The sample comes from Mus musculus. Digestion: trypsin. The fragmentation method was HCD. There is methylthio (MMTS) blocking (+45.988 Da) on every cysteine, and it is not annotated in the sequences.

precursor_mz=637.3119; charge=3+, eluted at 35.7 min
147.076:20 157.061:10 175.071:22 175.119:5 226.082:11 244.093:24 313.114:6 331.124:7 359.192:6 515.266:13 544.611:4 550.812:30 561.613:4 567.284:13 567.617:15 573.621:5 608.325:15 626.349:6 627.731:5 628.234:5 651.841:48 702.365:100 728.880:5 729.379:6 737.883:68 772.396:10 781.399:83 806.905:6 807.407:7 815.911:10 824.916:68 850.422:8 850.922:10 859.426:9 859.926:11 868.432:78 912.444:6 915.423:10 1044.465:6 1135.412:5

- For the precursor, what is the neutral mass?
  1908.914 Da, obtained as 3 × (m/z − 1.00728).

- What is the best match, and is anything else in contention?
  SSSSSATSDTAASTQRPLR, firm, 99%

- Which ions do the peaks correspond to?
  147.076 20 a2
157.061 10 b2-H2O
175.071 22 b2
175.119 5 y1
226.082 11 unassigned
244.093 24 b3-H2O
313.114 6 unassigned
331.124 7 b4-H2O
359.192 6 unassigned
515.266 13 unassigned
544.611 4 unassigned
550.812 30 y10++
561.613 4 unassigned
567.284 13 unassigned
567.617 15 unassigned
573.621 5 unassigned
608.325 15 y11++
626.349 6 unassigned
627.731 5 unassigned
628.234 5 unassigned
651.841 48 y12++
702.365 100 y13++
728.880 5 y14-H2O++
729.379 6 y14-H2O++ M+1
737.883 68 y14++
772.396 10 y15-H2O++
781.399 83 y15++
806.905 6 unassigned
807.407 7 unassigned
815.911 10 y16-H2O++
824.916 68 y16++
850.422 8 unassigned
850.922 10 unassigned
859.426 9 y17-H2O++
859.926 11 y17-NH3++
868.432 78 y17++
912.444 6 unassigned
915.423 10 unassigned
1044.465 6 unassigned
1135.412 5 unassigned

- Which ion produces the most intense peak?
  Ion: y13++. m/z: 702.365. Corresponds to the last 13 residues (TSDTAASTQRPLR), charge 2+.

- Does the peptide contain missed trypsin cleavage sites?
  Missed cleavages: none.